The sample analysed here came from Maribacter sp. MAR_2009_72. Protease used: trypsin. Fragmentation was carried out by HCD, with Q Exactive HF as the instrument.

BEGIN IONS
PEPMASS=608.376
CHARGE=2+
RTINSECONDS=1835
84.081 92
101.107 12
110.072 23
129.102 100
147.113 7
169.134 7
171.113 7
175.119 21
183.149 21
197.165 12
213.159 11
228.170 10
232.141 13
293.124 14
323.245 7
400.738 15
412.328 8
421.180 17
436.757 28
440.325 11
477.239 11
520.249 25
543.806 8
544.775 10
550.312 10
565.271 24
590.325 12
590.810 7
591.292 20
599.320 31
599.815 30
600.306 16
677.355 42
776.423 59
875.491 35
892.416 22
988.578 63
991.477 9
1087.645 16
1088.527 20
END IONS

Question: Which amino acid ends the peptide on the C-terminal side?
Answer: Arginine, written R.

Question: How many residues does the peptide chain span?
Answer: Peptide length = 11 residues.

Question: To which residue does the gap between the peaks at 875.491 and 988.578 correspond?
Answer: Difference 113.087, in line with leucine or isoleucine (L/I) (residue mass 113.084).

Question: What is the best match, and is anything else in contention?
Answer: KVLVVSITSNR (prob. 99%)

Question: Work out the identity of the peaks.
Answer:
mz,ion
84.081,imm K-NH3
101.107,a1
175.119,y1
228.170,b2
323.245,b3-H2O
412.328,a4
440.325,b4
477.239,y4
590.325,y5
677.355,y6
776.423,y7
875.491,y8
988.578,y9
1087.645,y10

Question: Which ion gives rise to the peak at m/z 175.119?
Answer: Peak m/z 175.119 -> y1: the last residue (R), charge 1+.

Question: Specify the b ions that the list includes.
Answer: b2 and b4.